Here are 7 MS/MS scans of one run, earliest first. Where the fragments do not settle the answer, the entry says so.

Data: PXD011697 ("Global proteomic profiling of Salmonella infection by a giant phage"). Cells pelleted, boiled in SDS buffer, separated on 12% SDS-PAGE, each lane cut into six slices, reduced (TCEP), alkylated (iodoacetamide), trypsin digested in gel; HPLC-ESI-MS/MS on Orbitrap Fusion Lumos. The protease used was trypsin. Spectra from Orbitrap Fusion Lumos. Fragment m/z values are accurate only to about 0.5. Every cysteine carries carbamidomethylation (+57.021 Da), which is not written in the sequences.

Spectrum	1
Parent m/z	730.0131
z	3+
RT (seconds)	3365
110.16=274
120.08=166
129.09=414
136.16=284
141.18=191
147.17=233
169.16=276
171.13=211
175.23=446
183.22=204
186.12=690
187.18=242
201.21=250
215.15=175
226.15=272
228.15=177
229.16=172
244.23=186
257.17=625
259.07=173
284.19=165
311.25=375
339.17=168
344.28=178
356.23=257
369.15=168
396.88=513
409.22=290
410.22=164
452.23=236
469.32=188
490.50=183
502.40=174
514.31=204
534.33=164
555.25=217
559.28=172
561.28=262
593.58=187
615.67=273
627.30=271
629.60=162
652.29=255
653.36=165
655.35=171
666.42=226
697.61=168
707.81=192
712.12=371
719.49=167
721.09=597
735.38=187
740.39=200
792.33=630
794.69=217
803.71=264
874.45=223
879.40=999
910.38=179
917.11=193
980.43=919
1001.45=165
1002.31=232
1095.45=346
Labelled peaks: 879.40 = y8 | 980.43 = y9 | 186.12 = b2 | 792.33 = y7 | 257.17 = b3 | 396.88 = y7++ | 175.23 = y1 | 129.09 = b3++ | 1095.45 = b10 | 136.16 = immonium Y | 110.16 = immonium H | 356.23 = b4 | 652.29 = y5 | 452.23 = b5-NH3 | 1002.31 = y18++ | 555.25 = y4 | 917.11 = y16++ or b18-H2O++ | 469.32 = b5 | 735.38 = y6 | 655.35 = b12++ | 339.17 = b4-NH3 | 719.49 = b7
What it could be: {"ANAVLLHSCEITSGT(-h2o)PGCYR": 0.90}
Share of listed intensity explained: 48%

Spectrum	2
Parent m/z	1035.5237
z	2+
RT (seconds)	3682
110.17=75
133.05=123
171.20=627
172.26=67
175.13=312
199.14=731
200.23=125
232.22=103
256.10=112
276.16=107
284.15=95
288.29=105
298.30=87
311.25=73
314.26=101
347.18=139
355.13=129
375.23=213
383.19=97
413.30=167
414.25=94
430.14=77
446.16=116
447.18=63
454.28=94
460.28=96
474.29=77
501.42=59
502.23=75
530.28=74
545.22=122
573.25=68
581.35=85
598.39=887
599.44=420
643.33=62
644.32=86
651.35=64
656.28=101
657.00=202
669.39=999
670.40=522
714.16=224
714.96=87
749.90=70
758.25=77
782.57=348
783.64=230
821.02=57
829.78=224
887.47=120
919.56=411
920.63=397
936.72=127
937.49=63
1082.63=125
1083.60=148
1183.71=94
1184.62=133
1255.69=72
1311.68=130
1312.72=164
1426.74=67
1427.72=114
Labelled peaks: 669.39 = y6 | 598.39 = y5 | 199.14 = b2 | 171.20 = a2 | 670.40 = y6 M+1 | 599.44 = y5 M+1 | 919.56 = y8 | 782.57 = y7 | 175.13 = y1 | 783.64 = y7 M+1 | 714.16 = y13++ | 413.30 = b4 | 1311.68 = y12 | 936.72 = y17++ | 1082.63 = y9 | 545.22 = a5 | 887.47 = b9 | 288.29 = y2 | 656.28 = y12++ | 1183.71 = y10 | 298.30 = b3 | 644.32 = b6 | 581.35 = y5-NH3 | 110.17 = immonium H | 573.25 = b5 | 1426.74 = y13 | 651.35 = y6-H2O | 501.42 = y4
What it could be: {"VVVDCAN(deam)GATYHIAPNVLR": 0.40}

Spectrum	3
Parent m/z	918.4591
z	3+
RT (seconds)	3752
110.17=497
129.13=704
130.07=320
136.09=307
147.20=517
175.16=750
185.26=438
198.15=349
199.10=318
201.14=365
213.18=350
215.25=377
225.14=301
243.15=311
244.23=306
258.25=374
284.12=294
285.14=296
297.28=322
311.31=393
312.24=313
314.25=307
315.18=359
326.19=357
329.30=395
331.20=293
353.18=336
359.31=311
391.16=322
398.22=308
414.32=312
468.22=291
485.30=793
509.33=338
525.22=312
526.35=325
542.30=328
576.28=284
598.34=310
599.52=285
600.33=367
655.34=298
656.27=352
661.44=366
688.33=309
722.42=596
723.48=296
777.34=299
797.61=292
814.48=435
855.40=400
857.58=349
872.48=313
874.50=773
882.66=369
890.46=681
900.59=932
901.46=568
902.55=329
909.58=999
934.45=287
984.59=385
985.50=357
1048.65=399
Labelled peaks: 485.30 = y4 | 129.13 = y1-H2O | 147.20 = y1 | 110.17 = immonium H | 855.40 = b8 | 201.14 = b2 | 656.27 = b6 | 198.15 = b4++ | 509.33 = b5 | 598.34 = b11++
What it could be: {"AEGHNFKAQPDLAEAAATTTENPLQK at M+1": 0.50}

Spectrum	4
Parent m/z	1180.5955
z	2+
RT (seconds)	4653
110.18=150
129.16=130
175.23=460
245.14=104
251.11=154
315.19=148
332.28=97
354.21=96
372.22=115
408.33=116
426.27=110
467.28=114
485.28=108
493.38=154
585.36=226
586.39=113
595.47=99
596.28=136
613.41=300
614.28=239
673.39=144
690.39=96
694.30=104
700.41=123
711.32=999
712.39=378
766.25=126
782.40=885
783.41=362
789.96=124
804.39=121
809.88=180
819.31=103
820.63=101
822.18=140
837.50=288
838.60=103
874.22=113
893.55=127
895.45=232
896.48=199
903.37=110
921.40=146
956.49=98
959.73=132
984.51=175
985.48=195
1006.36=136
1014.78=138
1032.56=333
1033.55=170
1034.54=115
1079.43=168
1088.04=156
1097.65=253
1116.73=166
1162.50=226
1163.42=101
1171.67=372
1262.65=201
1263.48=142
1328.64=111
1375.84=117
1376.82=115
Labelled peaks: 711.32 = y5 | 782.40 = y6 | 175.23 = y1 | 712.39 = y5 M+1 | 783.41 = y6 M+1 | 1032.56 = y8 | 613.41 = b6 | 837.50 = b8 | 1097.65 = b10 | 614.28 = y4 | 895.45 = y7 | 585.36 = a6 | 1262.65 = y10 | 984.51 = b9 | 1033.55 = y8 M+1 | 110.18 = immonium H | 315.19 = b3 | 1263.48 = y10 M+1 | 596.28 = y4-H2O or b6-NH3 | 700.41 = b7 | 1375.84 = y11 | 1376.82 = y11 M+1 | 467.28 = y3 | 426.27 = b4-NH3 | 694.30 = y5-NH3 | 838.60 = b8 M+1 | 956.49 = a9
What it could be: {"KGEQGISHFITEHIAPFYER at M+1": 0.99}
Share of listed intensity explained: 58%

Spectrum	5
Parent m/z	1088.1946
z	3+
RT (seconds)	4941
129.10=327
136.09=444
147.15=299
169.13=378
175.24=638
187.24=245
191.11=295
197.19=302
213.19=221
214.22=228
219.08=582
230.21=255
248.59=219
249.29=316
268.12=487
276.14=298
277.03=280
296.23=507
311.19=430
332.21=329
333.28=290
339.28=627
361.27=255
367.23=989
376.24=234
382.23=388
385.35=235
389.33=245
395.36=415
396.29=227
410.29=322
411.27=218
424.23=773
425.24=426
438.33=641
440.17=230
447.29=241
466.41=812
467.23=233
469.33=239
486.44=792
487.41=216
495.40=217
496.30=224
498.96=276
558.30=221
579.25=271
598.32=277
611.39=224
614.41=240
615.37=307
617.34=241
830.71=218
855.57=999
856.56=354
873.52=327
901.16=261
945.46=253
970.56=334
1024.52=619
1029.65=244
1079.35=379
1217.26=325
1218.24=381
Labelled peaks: 855.57 = y7 | 486.44 = y4 | 424.23 = b3 | 175.24 = y1 | 136.09 = immonium Y | 856.56 = y7 M+1 | 970.56 = y8 | 873.52 = y22+++ | 1217.26 = y20++ | 249.29 = a2 | 276.14 = y2 | 901.16 = y14++ | 389.33 = y3 | 1029.65 = y17++ | 614.41 = y5 | 469.33 = y4-NH3 | 495.40 = b4 | 487.41 = y4 M+1
What it could be: {"IYM(ox)AFGQPDYVASYWESHKDQIQPLTR at M+3": 0.98}
Share of listed intensity explained: 31%

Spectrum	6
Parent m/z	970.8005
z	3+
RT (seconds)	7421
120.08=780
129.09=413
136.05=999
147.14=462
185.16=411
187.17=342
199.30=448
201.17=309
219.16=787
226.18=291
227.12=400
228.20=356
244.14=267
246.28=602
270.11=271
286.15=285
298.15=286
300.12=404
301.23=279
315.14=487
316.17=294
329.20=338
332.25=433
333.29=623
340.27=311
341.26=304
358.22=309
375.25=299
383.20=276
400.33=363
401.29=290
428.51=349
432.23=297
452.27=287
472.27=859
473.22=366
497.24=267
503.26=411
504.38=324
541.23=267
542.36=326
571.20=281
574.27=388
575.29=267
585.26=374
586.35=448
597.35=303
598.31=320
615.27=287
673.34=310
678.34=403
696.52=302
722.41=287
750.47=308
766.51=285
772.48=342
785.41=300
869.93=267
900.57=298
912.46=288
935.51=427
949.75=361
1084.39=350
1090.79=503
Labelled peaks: 136.05 = immonium Y | 120.08 = immonium F | 246.28 = y2 | 147.14 = y1 | 935.51 = y8 | 129.09 = y1-H2O | 678.34 = b13++ | 1084.39 = b10 | 358.22 = b3 | 785.41 = b7 | 375.25 = y3 | 615.27 = b5
What it could be: {"HGYQEGIALDVN(deam)GYISEGAGENLFEVK": 0.70, "HGYQEGIALDVNGYISEGAGENLFEVK at M+1": 0.10}

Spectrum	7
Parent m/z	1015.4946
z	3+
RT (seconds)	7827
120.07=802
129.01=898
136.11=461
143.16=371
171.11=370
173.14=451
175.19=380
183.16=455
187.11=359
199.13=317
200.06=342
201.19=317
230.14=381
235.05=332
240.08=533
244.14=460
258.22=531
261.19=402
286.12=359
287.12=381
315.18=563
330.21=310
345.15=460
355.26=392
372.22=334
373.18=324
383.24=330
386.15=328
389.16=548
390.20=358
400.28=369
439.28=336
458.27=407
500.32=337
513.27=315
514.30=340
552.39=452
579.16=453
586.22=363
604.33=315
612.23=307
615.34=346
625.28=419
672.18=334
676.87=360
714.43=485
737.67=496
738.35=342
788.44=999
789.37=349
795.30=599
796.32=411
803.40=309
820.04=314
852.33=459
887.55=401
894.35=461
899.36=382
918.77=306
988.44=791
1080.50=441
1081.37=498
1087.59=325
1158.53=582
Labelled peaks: -
What it could be: no reliable match